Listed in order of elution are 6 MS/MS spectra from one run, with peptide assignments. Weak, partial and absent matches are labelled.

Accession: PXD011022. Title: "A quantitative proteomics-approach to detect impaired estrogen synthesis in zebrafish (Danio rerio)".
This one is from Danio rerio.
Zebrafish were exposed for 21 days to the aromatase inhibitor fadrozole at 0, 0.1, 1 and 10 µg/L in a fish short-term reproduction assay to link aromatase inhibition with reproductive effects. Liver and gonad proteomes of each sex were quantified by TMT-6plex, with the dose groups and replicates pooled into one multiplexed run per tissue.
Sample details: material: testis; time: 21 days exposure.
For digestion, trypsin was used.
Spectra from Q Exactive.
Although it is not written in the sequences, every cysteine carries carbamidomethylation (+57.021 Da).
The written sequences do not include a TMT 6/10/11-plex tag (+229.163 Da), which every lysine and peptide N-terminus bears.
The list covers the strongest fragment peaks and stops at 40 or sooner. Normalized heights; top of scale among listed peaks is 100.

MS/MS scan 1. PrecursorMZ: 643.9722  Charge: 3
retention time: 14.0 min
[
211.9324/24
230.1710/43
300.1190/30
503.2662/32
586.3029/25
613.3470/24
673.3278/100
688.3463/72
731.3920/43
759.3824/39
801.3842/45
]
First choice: SGEQGAP[+15.9949]GEAGAP[+15.9949]GPSGSR
Estimated probability: 20%
Lower-ranked matches: SGEQGAP[+15.9949]GEAGAPGP[+15.9949]SGSR 15%; another sequence or form 65%
Same sequence; the site is what is uncertain.
Peak annotations for the leading candidate:
- tag ion, 230.1710
- int P[+15.9949]GE, 300.1190
- b3, 503.2662
- y7, 673.3278
- b5, 688.3463
- a6, 731.3920
- b6, 759.3824
- y9, 801.3842

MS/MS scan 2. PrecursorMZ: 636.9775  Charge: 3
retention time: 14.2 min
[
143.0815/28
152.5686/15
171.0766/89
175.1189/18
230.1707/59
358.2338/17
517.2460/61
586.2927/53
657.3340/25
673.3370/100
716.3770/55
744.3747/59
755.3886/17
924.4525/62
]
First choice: DGDVGAP[+15.9949]GAP[+15.9949]GPAGPAGER
Estimated probability: 35%
Lower-ranked matches: another sequence or form 65%
Peak annotations:
- int P[+15.9949]G-28, 143.0815
- int P[+15.9949]G, 171.0766
- y1, 175.1189
- tag ion, 230.1707
- b3, 517.2460
- y6, 586.2927
- y7, 657.3340
- b5, 673.3370
- a6, 716.3770
- b6, 744.3747
- y10, 924.4525

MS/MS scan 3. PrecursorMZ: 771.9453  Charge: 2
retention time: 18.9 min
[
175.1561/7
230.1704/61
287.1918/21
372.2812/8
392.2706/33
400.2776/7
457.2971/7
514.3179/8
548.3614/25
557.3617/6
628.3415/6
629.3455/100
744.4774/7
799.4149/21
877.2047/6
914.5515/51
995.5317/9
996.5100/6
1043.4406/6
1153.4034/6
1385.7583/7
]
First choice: none found

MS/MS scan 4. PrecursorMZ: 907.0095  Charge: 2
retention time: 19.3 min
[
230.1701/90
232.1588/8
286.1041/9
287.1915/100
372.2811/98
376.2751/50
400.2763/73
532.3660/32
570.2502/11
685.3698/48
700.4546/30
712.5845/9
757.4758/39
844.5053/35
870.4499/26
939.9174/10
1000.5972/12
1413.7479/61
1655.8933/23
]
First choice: GIP[+15.9949]GDQGVSGPAGVK
Estimated probability: 70%
Lower-ranked matches: another sequence or form 30%
Peak annotations:
- tag ion, 230.1701
- int P[+15.9949]GD, 286.1041
- b1, 287.1915
- a2, 372.2811
- y1, 376.2751
- b2, 400.2763
- y3, 532.3660
- int P[+15.9949]GDQGV, 570.2502
- b5, 685.3698
- y5, 700.4546
- y6, 757.4758
- y7, 844.5053
- b7, 870.4499
- y9, 1000.5972
- y13, 1413.7479

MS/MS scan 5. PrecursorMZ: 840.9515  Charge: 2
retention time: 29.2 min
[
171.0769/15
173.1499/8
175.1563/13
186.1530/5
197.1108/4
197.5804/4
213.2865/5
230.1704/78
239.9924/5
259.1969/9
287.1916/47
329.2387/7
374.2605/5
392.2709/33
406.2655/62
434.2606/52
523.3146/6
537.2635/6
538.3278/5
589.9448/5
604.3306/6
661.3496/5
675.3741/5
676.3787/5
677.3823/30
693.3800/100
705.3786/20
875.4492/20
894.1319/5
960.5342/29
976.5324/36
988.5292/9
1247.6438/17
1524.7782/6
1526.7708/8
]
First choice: GFP[+15.9949]GTP[+15.9949]GLP[+15.9949]GM[+15.9949]K
Estimated probability: 75%
Lower-ranked matches: another sequence or form 25%
Peak annotations:
- int P[+15.9949]G, 171.0769
- tag ion, 230.1704
- a1, 259.1969
- b1, 287.1916
- a2, 406.2655
- b2, 434.2606
- y2, 523.3146
- b4, 604.3306
- y4-18, 675.3741
- a5, 677.3823
- y4, 693.3800
- b5, 705.3786
- b7, 875.4492
- a8, 960.5342
- y7, 976.5324
- b8, 988.5292
- y10, 1247.6438

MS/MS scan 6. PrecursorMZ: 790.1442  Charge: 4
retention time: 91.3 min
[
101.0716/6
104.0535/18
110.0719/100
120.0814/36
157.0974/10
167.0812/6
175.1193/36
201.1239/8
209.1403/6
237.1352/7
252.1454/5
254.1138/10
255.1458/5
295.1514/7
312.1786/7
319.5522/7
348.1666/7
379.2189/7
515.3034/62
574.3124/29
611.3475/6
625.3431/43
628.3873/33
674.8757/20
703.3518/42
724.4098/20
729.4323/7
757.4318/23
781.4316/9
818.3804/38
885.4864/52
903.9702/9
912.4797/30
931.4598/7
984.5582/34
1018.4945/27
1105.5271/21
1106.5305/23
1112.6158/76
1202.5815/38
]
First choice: GLDIEQVQHVVNFDMPSSIDEYVHR isolated at M+1
Estimated probability: 99%
Peak annotations:
- imm Q, 101.0716
- imm M, 104.0535
- imm H, 110.0719
- imm F, 120.0814
- y1, 175.1193
- int SI, 201.1239
- int HV-28, 209.1403
- int HV, 237.1352
- y2-17, 295.1514
- y2, 312.1786
- b3, 515.3034
- y4, 574.3124
- b9^2+, 625.3431
- b4, 628.3873
- b10^2+, 674.8757
- y5, 703.3518
- b11^2+, 724.4098
- a5, 729.4323
- b5, 757.4318
- b12^2+, 781.4316
- y6, 818.3804
- b6, 885.4864
- b14-17^2+, 903.9702
- b14^2+, 912.4797
- y7, 931.4598
- b7, 984.5582
- y8, 1018.4945
- y9, 1105.5271
- y9 M+1, 1106.5305
- b8, 1112.6158
- y10, 1202.5815